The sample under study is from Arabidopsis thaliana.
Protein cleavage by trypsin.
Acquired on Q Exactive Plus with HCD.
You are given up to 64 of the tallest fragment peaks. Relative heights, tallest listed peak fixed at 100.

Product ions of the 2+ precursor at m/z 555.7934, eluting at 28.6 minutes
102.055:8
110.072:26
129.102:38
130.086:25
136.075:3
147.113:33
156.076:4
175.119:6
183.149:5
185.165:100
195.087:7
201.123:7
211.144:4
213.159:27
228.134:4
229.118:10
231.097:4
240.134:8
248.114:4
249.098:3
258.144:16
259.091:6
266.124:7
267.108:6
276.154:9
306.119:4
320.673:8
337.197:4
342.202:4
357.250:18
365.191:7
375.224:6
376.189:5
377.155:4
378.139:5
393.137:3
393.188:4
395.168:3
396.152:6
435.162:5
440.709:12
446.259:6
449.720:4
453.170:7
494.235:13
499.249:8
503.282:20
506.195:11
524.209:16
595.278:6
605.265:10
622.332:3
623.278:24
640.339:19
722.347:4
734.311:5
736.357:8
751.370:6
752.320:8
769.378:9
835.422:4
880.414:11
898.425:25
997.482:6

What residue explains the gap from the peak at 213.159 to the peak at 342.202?
The interval measures 129.043 and matches glutamate (E), residue mass 129.043.

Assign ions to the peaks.
147.113 -> y1, 276.154 -> y2, 375.224 -> y3, 446.259 -> y4, 503.282 -> y5, 640.339 -> y6, 320.673 -> y6++, 769.378 -> y7, 898.425 -> y8, 449.720 -> y8++, 499.249 -> y9++, 213.159 -> b2, 342.202 -> b3, 736.357 -> b7, 835.422 -> b8, 129.102 -> y1-H2O, 130.086 -> y1-NH3, 258.144 -> y2-H2O, 622.332 -> y6-H2O, 751.370 -> y7-H2O, 376.189 -> y7-H2O++, 880.414 -> y8-H2O, 440.709 -> y8-H2O++, 185.165 -> a2, 195.087 -> internal HG, 201.123 -> internal VE-CO, 228.134 -> internal GAV, 229.118 -> internal VE, 231.097 -> internal EE-CO, 249.098 -> internal EH-H2O, 259.091 -> internal EE, 266.124 -> internal HGA, 267.108 -> internal EH, 365.191 -> internal HGAV, 378.139 -> internal EEH-H2O, 395.168 -> internal EHGA, 396.152 -> internal EEH, 453.170 -> internal EEHG, 102.055 -> imm. E, 110.072 -> imm. H

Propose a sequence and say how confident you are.
LVEEHGAVEK
Assignment confidence: high, 99%

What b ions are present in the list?
b2, b3, b7 and b8.

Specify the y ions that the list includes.
y1, y2, y3, y4, y5, y6, y7, y8 and y9.

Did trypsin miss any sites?
Count: 0.

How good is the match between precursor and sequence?
m/z (calc) = 555.7931; error = +0.5 ppm.